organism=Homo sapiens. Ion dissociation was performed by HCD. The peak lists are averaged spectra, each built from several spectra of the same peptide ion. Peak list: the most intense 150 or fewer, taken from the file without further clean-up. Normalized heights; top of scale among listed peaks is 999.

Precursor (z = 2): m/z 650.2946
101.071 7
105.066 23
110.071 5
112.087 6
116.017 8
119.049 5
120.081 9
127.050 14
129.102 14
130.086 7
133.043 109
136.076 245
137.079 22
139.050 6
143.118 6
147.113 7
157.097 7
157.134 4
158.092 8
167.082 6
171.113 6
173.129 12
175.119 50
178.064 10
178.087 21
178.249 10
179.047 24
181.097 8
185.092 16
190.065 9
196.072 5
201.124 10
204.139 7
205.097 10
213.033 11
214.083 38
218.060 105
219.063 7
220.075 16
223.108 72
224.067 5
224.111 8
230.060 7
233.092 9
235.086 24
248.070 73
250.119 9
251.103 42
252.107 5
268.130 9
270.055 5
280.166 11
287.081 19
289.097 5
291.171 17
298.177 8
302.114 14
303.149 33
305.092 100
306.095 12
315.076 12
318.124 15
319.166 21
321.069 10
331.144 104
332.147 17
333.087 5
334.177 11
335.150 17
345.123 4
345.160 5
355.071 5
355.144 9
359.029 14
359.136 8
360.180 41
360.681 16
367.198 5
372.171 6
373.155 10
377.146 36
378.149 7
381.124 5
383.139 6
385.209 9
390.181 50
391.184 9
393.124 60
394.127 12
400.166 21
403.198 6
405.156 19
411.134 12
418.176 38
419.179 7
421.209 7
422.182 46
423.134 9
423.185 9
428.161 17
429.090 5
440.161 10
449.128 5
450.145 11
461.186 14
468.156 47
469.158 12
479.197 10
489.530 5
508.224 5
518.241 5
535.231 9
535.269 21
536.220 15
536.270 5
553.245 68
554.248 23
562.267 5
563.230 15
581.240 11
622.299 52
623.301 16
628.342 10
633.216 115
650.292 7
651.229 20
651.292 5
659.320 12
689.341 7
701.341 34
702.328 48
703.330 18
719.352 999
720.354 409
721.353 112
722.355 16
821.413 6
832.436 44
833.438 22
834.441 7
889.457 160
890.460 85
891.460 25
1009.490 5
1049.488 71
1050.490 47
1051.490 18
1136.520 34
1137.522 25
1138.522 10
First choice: YSC[Carbamidomethyl]GLPSLSC[Carbamidomethyl]R, 0.99
Modified residues: carbamidomethylation on C3 and carbamidomethylation on C10 | Intensity explained: 81%
Ion assignments:
175.119,y1
335.150,y2
422.182,y3
535.269,y4
622.299,y5
719.352,y6
360.180,y6^2
832.436,y7
889.457,y8
1049.488,y9
1136.520,y10
251.103,b2
411.134,b3
468.156,b4
581.240,b5
158.092,y1-NH3
318.124,y2-NH3
405.156,y3-NH3
518.241,y4-NH3
701.341,y6-H2O
702.328,y6-NH3
233.092,b2-H2O
393.124,b3-H2O
450.145,b4-H2O
563.230,b5-H2O
223.108,a2
383.139,a3
440.161,a4
553.245,a5
650.292,prec^2
143.118,GL-CO internal
157.097,PS-CO internal
167.082,PS-H2O internal
171.113,GL internal
173.129,SL-CO internal
185.092,PS internal
190.065,C[Carbamidomethyl]G-CO internal
201.124,SL internal
218.060,C[Carbamidomethyl]G internal
220.075,SC[Carbamidomethyl]-CO internal
230.060,SC[Carbamidomethyl]-H2O internal
248.070,SC[Carbamidomethyl] internal
280.166,LPS-H2O internal
287.081,SC[Carbamidomethyl]G-H2O internal
298.177,LPS internal
305.092,SC[Carbamidomethyl]G internal
331.144,C[Carbamidomethyl]GL internal
385.209,PSLS internal
418.176,SC[Carbamidomethyl]GL internal
112.087,immonium R-NH3
133.043,immonium C(cam)
136.076,immonium Y
137.079,immonium Y M+1
219.063,C[Carbamidomethyl]G internal M+1
224.111,a2 M+1
252.107,b2 M+1
306.095,SC[Carbamidomethyl]G internal M+1
332.147,C[Carbamidomethyl]GL internal M+1
360.681,y6^2 M+1
394.127,b3-H2O M+1
419.179,SC[Carbamidomethyl]GL internal M+1
423.185,y3 M+1
469.158,b4 M+1
536.270,y4 M+1
554.248,a5 M+1
623.301,y5 M+1
703.330,y6-NH3 M+1
720.354,y6 M+1
721.353,y6 M+2
722.355,y6 M+3
833.438,y7 M+1
834.441,y7 M+2
890.460,y8 M+1
891.460,y8 M+2
1050.490,y9 M+1
1051.490,y9 M+2
1137.522,y10 M+1
1138.522,y10 M+2